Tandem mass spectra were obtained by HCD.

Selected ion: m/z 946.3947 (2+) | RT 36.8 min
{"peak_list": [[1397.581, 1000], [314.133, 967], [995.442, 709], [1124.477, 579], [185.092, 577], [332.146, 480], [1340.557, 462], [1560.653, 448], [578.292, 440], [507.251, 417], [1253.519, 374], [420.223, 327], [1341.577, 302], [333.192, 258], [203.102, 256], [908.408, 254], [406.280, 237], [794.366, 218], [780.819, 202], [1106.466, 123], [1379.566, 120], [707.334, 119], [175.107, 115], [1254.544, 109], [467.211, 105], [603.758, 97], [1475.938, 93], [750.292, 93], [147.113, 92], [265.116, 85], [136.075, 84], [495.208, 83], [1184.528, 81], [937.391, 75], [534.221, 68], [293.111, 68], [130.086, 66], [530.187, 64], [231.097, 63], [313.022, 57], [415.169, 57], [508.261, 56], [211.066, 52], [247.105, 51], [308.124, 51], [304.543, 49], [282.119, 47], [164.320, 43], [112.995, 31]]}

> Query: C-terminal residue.
Lysine [K].

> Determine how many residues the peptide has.
Its length is 17 residues.

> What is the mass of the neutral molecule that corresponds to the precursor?
1890.775 Da, which is the difference m/z − 1.00728 multiplied by 2.

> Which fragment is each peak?
1397.58 y13; 314.13 b3-H2O; 995.44 y9; 1124.48 y10; 185.09 b2-H2O; 332.15 b3; 1340.56 y12; 1560.65 y14; 578.29 y5; 507.25 y4; 1253.52 y11; 420.22 y3; 333.19 y2; 203.10 b2; 908.41 y8; 794.37 y7; 780.82 y14++; 1106.47 y10-H2O; 1379.57 y13-H2O; 707.33 y6; 175.11 a2; 467.21 a4; 750.29 b7-H2O; 147.11 y1; 265.12 EY-CO internal; 136.08 immonium Y; 495.21 b4; 937.39 precursor-H2O++; 534.22 b5-H2O; 293.11 EY internal; 130.09 y1-NH3; 231.10 TE internal; 308.12 YGS internal

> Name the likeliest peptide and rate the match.
TTEYGSEESNSEASSWK, 99%

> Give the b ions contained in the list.
b2, b3 and b4.

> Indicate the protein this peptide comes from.
Serine-rich single-pass membrane protein 1 (SSMEM1, Q8WWF3), residues 147 to 163.

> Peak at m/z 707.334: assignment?
The ion observed at m/z 707.334 is y6. It represents the last 6 residues (EASSWK), charge 1+.

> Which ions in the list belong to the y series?
y1, y2, y3, y4, y5, y6, y7, y8, y9, y10, y11, y12, y13 and y14.